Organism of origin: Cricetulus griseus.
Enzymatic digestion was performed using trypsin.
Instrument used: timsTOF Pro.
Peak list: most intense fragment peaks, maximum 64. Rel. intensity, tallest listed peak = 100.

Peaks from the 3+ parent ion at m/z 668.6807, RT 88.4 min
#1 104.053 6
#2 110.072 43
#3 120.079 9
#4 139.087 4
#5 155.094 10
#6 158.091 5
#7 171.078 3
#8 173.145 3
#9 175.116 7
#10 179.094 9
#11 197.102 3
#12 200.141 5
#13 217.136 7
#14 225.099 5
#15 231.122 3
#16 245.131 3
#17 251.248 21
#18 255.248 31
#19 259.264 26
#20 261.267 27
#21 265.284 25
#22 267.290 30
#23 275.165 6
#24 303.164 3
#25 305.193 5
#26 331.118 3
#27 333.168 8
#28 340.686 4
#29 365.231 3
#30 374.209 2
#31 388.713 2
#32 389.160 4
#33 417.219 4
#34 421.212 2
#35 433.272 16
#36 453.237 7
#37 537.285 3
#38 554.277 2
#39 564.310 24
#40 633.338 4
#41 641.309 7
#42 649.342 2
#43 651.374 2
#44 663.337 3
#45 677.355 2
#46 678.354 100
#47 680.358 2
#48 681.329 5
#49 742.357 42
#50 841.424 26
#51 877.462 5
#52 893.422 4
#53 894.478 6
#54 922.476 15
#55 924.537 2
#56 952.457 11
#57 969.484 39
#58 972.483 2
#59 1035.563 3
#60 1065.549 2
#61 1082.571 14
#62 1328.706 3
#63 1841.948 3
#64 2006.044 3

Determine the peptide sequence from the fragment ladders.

At charge 3+, a precursor m/z of 668.6807 gives a neutral mass of 2003.020 Da.

Here is the y series, read from the C-terminus and starting from water plus a proton (19.018):
y1 175.116: +156.098 = R
y3 417.219: +242.103 = tentatively N + Q, order unknown
y4 554.277: +137.058 = H
y5 641.309: +87.032 = S
y6 742.357: +101.048 = T
y7 841.424: +99.067 = V
y8 969.484: +128.060 = Q
y9 1082.571: +113.087 = L/I
Delta mass, final y ion to intact peptide (MH+): 921.46 = a stretch of undetermined residues

b ladder from the N-terminus, baseline proton = 1.007:
b1 433.272: +432.265 = Q with the terminal +304.21
b2 564.310: +131.038 = M
b3 678.354: +114.044 = N
b5 922.476: +244.122 = tentatively F + P, or L/I + M, order unknown
b6 1035.563: +113.087 = L/I

These steps get as far as (tmtpro)-QMN{244.122}LQVTSH{242.103}R, leaving the gaps open. L = Leu or Ile.

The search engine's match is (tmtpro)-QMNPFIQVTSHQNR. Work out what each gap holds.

The gap of 244.122 is PF, calculated 244.121.
The gap of 242.103 is QN, calculated 242.102.
Its calculated mass is 2003.033 Da, and the precursor gives 2003.020.

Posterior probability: 0.99
Matched peaks:
| m/z | ion |
|---|---|
| 175.116 | y1+ |
| 417.219 | y3+ |
| 554.277 | y4+ |
| 641.309 | y5+ |
| 742.357 | y6+ |
| 841.424 | y7+ |
| 421.212 | y7++ |
| 969.484 | y8+ |
| 1082.571 | y9+ |
| 433.272 | b1+ |
| 564.310 | b2+ |
| 678.354 | b3+ |
| 922.476 | b5+ |
| 1035.563 | b6+ |
| 158.091 | y1-NH3+ |
| 952.457 | y8-NH3+ |
| 1065.549 | y9-NH3+ |
| 894.478 | a5+ |
| 197.102 | SH-CO internal |
| 225.099 | SH internal |
| 104.053 | imm. M |
| 110.072 | imm. H |
| 120.079 | imm. F |